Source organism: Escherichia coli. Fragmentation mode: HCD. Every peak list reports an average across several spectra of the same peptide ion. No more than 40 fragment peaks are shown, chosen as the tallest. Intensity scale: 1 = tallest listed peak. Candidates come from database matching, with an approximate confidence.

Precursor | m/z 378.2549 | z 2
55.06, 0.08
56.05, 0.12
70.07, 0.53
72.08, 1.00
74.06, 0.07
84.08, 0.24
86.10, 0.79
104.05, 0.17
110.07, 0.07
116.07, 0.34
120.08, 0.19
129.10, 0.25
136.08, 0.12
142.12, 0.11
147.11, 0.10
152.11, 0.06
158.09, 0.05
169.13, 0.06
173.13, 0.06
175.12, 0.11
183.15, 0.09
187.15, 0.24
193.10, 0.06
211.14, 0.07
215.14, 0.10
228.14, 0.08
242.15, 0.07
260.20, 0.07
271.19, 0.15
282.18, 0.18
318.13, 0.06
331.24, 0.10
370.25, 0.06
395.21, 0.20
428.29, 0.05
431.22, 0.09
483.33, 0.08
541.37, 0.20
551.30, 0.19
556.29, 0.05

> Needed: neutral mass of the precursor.
754.495 Da. Working: subtract the proton mass 1.00728 from the m/z, then multiply by 2.

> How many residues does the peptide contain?
7 residues long.

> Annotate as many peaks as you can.
147.11  y1 +K
260.20  y2 +L
331.24  y3 +A
541.37  y5 +PL
271.19  y5 2+
215.14  b2 +LT
129.10  y1-H2O
187.15  a2
282.18  internal-PLA
70.07  imm. P
74.06  imm. T
84.08  imm. K-NH3
86.10  imm. L/I

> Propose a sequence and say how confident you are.
#1 LTPLALK	98%

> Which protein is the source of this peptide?
DNA polymerase II (polB, P21189), residues 65 to 71.

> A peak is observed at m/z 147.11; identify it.
Identity of m/z 147.11: y1 - the last residue (K), charge 1+.

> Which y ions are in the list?
y1, y2, y3 and y5.

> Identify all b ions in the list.
b2.